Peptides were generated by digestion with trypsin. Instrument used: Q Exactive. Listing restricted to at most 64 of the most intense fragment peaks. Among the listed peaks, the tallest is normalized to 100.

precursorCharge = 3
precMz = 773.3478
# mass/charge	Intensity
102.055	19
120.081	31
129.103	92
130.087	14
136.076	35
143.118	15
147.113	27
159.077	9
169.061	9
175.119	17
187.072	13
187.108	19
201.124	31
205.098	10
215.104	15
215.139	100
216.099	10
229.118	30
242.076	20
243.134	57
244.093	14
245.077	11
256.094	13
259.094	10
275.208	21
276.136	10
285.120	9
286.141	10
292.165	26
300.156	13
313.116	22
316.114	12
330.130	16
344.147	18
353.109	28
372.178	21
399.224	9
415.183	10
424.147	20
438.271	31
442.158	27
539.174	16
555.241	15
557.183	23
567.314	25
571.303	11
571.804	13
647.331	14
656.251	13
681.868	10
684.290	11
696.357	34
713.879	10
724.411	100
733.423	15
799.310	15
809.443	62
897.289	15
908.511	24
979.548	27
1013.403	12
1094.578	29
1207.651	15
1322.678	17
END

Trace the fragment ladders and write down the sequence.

The precursor ion (m/z 773.3478, charge 3+) has a neutral mass of 2317.022 Da.

y series (read from the C-terminus; start 19.018, water plus a proton):
y1 147.113: +128.095 = K
y2 275.208: +128.095 = K
y3 438.271: +163.063 = Y
y4 567.314: +129.043 = E
y5 696.357: +129.043 = E
y6 809.443: +113.086 = L/I
y7 908.511: +99.068 = V
y8 979.548: +71.037 = A
y9 1094.578: +115.030 = D
y10 1207.651: +113.073 = L/I
y11 1322.678: +115.027 = D
Remaining mass between the last y ion and MH+: 995.35 = a gap that this step does not resolve

Series: b; read from: N-terminus; start: a proton (1.007):
b2 243.134: +242.127 = a gap, perhaps E + L/I, or K + N
b3 300.156: +57.022 = G
b? 897.289: +597.133 = a gap that this step does not resolve

Between the cleavages of b 897.289 and y 1322.678, by the precursor mass: 99.07 = V

What the steps support is <gap 242.127>G<gap 597.133>VDLDAVLEEYKK; they leave the rest open. L = Leu or Ile.

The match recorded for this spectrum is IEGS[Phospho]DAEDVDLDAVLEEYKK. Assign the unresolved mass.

IE accounts for the 242.127 gap (calc. 242.127).
S[Phospho]DAED accounts for the 597.133 gap (calc. 597.132).
Peptide mass: 2317.025 Da (calculated).

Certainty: 99%
Fragment assignments: 102.06 imm E, 129.10 y1-H2O, 130.09 y1-NH3, 136.08 imm Y, 147.11 y1, 159.08 EG-CO internal, 169.06 EG-H2O internal, 187.07 EG internal, 187.11 DV-CO internal, 201.12 DL-CO internal, 215.10 DV internal, 215.14 a2, 229.12 DL internal, 243.13 b2, 245.08 ED internal, 259.09 EE internal, 275.21 y2, 286.14 DAV internal, 292.17 YK internal, 300.16 b3, 316.11 DAE internal, 330.13 DVD internal, 344.15 EDV internal, 372.18 LEE internal, 399.22 LDAV internal, 415.18 AEDV internal, 438.27 y3, 555.24 b6-H3PO4, 567.31 y4, 684.29 b7-H3PO4, 696.36 y5, 799.31 b8-H3PO4, 809.44 y6, 897.29 b8, 908.51 y7, 979.55 y8, 1013.40 b10-H3PO4, 1094.58 y9, 1207.65 y10, 1322.68 y11